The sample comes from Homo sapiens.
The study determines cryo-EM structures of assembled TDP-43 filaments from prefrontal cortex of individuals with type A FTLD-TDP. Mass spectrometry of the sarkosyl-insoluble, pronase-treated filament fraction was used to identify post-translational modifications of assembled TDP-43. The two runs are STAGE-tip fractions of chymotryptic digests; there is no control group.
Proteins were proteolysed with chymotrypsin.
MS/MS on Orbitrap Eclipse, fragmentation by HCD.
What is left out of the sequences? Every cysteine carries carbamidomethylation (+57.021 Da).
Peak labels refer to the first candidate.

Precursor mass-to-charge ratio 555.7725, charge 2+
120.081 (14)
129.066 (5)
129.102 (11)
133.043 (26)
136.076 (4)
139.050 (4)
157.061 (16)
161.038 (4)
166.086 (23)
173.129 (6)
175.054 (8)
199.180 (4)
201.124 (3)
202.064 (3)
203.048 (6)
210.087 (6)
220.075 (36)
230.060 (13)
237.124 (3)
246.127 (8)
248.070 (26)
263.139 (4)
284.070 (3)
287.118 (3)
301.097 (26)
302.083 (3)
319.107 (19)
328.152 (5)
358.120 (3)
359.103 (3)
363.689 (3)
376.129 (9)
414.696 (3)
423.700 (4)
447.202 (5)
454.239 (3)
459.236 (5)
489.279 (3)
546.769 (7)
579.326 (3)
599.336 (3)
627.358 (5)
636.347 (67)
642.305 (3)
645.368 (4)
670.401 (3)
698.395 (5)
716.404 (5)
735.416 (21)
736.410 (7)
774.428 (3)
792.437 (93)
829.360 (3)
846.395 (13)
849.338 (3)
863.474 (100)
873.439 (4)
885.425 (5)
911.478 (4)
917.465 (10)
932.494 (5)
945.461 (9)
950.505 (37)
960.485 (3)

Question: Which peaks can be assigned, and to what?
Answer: y(1) +F = 166.086, y(5) = 579.326, y(6) +G = 636.347, y(7) +V = 735.416, y(8) +G = 792.437, y(9) +A = 863.474, y(10) +S = 950.505, b(2) +CS = 248.070, b(3) +A = 319.107, b(4) +G = 376.129, b(9) = 846.395, b(9) 2+ = 423.700, b(10) +V = 945.461, y(8)-H2O = 774.428, y(10)-H2O = 932.494, b(2)-H2O = 230.060, b(3)-H2O = 301.097, b(4)-H2O = 358.120, b(9)-NH3 = 829.360, b(9)-H2O 2+ = 414.696, a(1) = 133.043, a(2) = 220.075, a(10) = 917.465, precursor-H2O 2+ = 546.769, int(AG) = 129.066, immonium F = 120.081

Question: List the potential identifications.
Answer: CSAGVGRTGVF (confidence 99%)

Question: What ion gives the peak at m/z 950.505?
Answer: That's y(10) at m/z 950.505, in other words the last 10 residues (SAGVGRTGVF), charge 1+.

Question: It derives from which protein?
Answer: Phosphatidylinositol phosphatase PTPRQ (PTPRQ, Q9UMZ3), residues 2233 to 2243 (not unique: other genes encoding it, 3).

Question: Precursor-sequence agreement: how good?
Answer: The theoretical m/z is 555.7717, which gives an error of +1.5 ppm.